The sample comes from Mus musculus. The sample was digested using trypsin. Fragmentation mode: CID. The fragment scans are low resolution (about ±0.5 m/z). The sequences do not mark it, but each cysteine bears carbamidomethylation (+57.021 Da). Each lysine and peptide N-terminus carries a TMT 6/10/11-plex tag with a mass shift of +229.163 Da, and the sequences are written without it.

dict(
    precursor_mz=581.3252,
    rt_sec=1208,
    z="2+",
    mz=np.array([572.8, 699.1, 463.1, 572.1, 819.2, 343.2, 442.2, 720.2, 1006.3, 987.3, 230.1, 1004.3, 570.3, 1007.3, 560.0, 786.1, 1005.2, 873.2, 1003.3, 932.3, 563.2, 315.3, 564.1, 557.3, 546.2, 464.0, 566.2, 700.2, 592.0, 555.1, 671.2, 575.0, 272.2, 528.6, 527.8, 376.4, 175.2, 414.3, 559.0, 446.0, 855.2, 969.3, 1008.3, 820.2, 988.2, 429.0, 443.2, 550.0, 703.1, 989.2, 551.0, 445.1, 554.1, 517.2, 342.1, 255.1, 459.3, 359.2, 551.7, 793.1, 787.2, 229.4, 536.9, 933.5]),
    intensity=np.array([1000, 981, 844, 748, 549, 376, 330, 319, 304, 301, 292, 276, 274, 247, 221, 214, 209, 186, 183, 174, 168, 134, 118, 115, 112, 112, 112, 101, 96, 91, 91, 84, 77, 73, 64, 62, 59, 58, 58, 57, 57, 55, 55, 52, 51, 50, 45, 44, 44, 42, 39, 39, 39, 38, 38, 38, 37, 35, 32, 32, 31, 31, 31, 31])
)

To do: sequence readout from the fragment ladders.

For the precursor at m/z 581.3252 in charge state 2+, the neutral mass is 1160.636 Da.

Start at 19.018 (water plus a proton) and follow the y series from the C-terminus:
y? 463.1: +444.1 = a gap consistent with K(+229.16) + S
y? 592.0: +128.9 = E
y? 720.2: +128.2 = Q
y? 819.2: +99.0 = V
From the final y ion to the whole peptide (MH+): 342.4 = L/I with the terminal +229.16

Take a proton (1.007) as the start and read the b series from the N-terminus:
b1 343.2: +342.2 = L/I with the terminal +229.16
b2 442.2: +99.0 = V
b3 570.3: +128.1 = Q
b4 699.1: +128.8 = E
b5 786.1: +87.0 = S
b6 873.2: +87.1 = S
b7 987.3: +114.1 = N
Last b ion to MH+ minus water: 156.3 = R

Matched to LVQESSNR, 1160.635 Da calc. The steps do not tell L from I, so the letters chosen there are not shown by the ladders.

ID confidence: confident, 99%
Assigned peaks: 699.1 b4; 463.1 y4; 572.1 precursor-H2O++; 819.2 y7; 343.2 b1; 442.2 b2; 720.2 y6; 987.3 b7; 570.3 b3; 786.1 b5; 873.2 b6; 315.3 a1; 464.0 y4 iso1; 700.2 b4 iso1; 592.0 y5; 575.0 y5-NH3; 414.3 a2; 446.0 y4-NH3; 855.2 b6-H2O; 969.3 b7-H2O; 820.2 y7 iso1; 988.2 b7 iso1; 443.2 b2 iso1; 703.1 y6-NH3; 445.1 y4-H2O; 787.2 b5 iso1